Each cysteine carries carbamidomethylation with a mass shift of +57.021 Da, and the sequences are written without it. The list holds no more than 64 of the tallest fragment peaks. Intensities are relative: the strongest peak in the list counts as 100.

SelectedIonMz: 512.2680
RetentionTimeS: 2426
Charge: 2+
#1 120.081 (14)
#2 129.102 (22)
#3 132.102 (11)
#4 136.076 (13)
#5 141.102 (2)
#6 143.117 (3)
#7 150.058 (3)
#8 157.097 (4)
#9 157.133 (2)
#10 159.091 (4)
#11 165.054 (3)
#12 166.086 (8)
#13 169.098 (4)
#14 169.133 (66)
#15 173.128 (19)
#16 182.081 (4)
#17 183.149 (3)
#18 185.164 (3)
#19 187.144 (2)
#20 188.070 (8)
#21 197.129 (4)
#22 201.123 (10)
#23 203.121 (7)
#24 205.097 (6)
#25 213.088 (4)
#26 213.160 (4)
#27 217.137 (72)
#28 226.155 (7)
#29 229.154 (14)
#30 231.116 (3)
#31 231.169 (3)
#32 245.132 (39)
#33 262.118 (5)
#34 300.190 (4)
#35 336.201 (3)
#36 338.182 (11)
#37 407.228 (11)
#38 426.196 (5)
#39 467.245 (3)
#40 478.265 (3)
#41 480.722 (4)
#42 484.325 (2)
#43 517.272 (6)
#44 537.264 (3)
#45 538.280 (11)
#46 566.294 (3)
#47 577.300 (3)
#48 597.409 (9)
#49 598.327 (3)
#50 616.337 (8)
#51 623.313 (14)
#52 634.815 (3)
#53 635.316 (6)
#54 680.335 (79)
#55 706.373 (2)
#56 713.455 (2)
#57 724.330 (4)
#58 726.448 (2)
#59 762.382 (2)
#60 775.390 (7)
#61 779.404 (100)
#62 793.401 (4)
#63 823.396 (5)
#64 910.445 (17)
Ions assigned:
- internal-VG-CO, 129.102
- Imm-Y, 136.076
- internal-VG, 157.097
- y1, 182.081
- internal-MV-CO, 203.121
- a2, 217.137
- internal-MV, 231.116
- b2, 245.132
- y2, 338.182
- y4, 566.294
- y5, 623.313
- y6, 680.335
- y7-NH3, 762.382
- y7, 779.404
- y8, 910.445
Ranking:
1) LMVGGLDRY - 99%
PTMs: none
Mass error: -0.4 ppm
Matched intensity: 55%
Taxon: Homo sapiens
Order taken from the database: L6-D7

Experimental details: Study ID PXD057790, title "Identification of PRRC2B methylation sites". Sample from Homo sapiens. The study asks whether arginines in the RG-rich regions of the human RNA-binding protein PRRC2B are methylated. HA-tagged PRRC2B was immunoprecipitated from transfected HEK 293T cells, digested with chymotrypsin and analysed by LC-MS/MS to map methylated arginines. Experimental condition: strain: HEK 293T; extract: chymotrypsin digest. Proteins were proteolysed with chymotrypsin. The instrument was Q Exactive, and the fragmentation method was HCD.